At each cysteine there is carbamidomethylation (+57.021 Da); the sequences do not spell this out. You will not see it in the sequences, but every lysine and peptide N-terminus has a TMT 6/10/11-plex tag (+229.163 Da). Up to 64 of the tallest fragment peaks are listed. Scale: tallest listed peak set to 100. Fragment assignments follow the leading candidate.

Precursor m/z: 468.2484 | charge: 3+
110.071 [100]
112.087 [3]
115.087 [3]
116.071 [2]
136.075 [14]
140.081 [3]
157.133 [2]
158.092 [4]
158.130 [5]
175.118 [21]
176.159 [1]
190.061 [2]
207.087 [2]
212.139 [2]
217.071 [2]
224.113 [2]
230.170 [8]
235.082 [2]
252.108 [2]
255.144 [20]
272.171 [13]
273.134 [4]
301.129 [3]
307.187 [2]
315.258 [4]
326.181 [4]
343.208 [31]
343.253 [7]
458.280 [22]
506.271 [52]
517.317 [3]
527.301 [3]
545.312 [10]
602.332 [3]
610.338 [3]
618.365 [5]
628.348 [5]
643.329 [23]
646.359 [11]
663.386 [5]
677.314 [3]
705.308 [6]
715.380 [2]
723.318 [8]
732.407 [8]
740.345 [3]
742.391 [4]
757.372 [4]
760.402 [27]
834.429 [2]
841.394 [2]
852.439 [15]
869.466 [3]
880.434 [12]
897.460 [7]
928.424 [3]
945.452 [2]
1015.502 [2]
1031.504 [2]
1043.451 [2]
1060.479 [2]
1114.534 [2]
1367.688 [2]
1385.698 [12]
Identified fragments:
y1: 175.118
y2: 272.171
y3: 343.208
y4: 506.271
y5: 643.329
y6: 757.372
y8: 945.452
y9: 1060.479
b1: 343.253
b2: 458.280
b3: 545.312
b4: 646.359
b5: 760.402
b6: 897.460
y1-NH3: 158.092
y2-NH3: 255.144
y3-NH3: 326.181
y6-NH3: 740.345
y7-NH3: 841.394
y8-NH3: 928.424
y9-NH3: 1043.451
b3-H2O: 527.301
b4-H2O: 628.348
b5-H2O: 742.391
b6-NH3: 880.434
b8-NH3: 1114.534
a1: 315.258
a3: 517.317
a4: 618.365
a5: 732.407
a6: 869.466
internal NH-CO: 224.113
internal NH: 252.108
internal HY-CO: 273.134
internal HY: 301.129
Imm-H: 110.071
Imm-R-NH3: 112.087
Imm-Y: 136.075
whole tag: 230.170
Putative IDs:
1. IDSTNHYAPR (99%)
Elemental formula: C58[13C]4H96N17[15N]O19
Mass error: +2.1 ppm
Matched intensity: 83%
Cleavages seen: 9 of 9
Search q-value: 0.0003
Measured neutral mass: 1401.723 Da
Order taken from the database: none

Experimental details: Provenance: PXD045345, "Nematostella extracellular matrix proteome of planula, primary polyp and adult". Species: Nematostella vectensis. Sample conditions: material: decellularized mesoglea (extracellular matrix). The protein sample was treated with trypsin for digestion. Acquisition instrument: Q Exactive.